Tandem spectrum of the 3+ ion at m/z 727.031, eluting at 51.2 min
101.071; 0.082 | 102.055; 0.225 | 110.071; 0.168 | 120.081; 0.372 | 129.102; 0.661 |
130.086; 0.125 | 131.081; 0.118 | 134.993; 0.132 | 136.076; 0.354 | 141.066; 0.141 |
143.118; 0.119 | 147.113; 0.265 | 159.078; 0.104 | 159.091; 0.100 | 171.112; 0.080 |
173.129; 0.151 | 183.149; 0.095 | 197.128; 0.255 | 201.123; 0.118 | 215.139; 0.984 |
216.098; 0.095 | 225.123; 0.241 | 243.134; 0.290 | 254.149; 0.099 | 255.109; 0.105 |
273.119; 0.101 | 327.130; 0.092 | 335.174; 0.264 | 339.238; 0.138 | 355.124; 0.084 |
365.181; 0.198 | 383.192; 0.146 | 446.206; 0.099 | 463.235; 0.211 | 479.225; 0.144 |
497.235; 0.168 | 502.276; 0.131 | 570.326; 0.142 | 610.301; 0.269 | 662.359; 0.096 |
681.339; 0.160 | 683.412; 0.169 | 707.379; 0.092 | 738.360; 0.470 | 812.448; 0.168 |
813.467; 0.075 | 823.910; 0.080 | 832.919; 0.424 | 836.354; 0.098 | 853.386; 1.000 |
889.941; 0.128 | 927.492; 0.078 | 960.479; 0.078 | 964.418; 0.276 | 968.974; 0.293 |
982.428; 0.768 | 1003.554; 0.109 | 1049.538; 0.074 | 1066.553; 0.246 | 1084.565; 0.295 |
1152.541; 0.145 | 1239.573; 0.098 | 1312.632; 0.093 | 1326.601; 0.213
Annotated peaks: y1 at 147.113, y3 at 335.174, y4 at 463.235, y5 at 610.301, y6 at 681.339, y7 at 738.360, y8 at 853.386, y9 at 982.428, y11 at 1152.541, y12 at 1239.573, y13 at 1326.601, y16++ at 832.919, y17++ at 889.941, y19++ at 968.974, b2 at 243.134, b11 at 1084.565, y1-H2O at 129.102, y1-NH3 at 130.086, y4-NH3 at 446.206, y8-NH3 at 836.354, y9-H2O at 964.418, y16-H2O++ at 823.910, b2-H2O at 225.123, b4-H2O at 383.192, b5-H2O at 497.235, b7-H2O at 707.379, b11-H2O at 1066.553, a1 at 102.055, a2 at 215.139, int LG-CO at 143.118, int LG at 171.112, int TN at 216.098, int GTN-H2O at 255.109, int GTN at 273.119, int PLK at 339.238, int PLKSSG at 570.326, imm Q at 101.071, imm F at 120.081
Candidate sequences: {"ELGTNPLKSSGIEN[+0.9840]GAFQGMK": 0.99}
Calculated monoisotopic mass: 2178.0627 Da | Intensity explained: 74% | Organism: Homo sapiens | Neutral mass: 2178.071 Da | Order not shown by the fragments: E1-L2, G3-T4, P6-K8, G19-M20

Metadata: Material from Homo sapiens was analysed. Sample conditions: run type: fraction series; material: ureter tissue; clinical group: healthy; extract: whole tissue protein extract, OFFGel isoelectric focusing prefractionation, tryptic digest; method: Q Exactive, 120 min reversed-phase gradient, DDA; fraction: OFFGel fraction 9. For these spectra the fragmentation method was HCD.